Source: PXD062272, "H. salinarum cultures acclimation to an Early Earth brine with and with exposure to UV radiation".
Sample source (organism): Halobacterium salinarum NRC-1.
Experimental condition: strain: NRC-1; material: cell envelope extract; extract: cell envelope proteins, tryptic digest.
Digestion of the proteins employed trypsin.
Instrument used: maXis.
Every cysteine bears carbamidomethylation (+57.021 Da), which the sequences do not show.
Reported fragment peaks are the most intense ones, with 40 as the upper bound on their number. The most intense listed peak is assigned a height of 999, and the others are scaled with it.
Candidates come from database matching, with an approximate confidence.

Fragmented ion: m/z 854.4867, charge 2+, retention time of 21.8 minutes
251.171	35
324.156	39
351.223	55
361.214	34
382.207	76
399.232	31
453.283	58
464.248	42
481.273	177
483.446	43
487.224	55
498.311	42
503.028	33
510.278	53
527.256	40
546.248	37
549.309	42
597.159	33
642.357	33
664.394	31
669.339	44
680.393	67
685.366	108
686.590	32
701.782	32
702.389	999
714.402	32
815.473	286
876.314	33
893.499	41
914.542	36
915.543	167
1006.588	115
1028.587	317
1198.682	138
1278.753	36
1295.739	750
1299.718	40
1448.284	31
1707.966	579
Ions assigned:
- 361.214: y3
- 382.207: internal PGIN
- 481.273: internal PGINV
- 680.393: b7
- 685.366: y6-NH3
- 702.389: y6
- 815.473: y7
- 893.499: b9
- 914.542: y8
- 1006.588: b10
- 1028.587: y9
- 1198.682: y11
- 1295.739: y12
- 1707.966: prec
Sequence: GLLEPGINVIPPFVSR (prob. 90%)
Modified residues: none; Calculated monoisotopic mass: 1706.9719 Da; Precursor error: -7.7 ppm; Share of listed intensity explained: 76%; Cleavages seen: 7 of 15; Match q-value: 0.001; From protein: Bifunctional short chain isoprenyl diphosphate synthase (ids, Q9HSA8); Residues: 66-81; Protein's organism: Halobacterium salinarum; Neutral mass: 1706.959 Da; Residues whose order the peaks leave open: G1-E4, G6-I7, P11-F13, V14-R16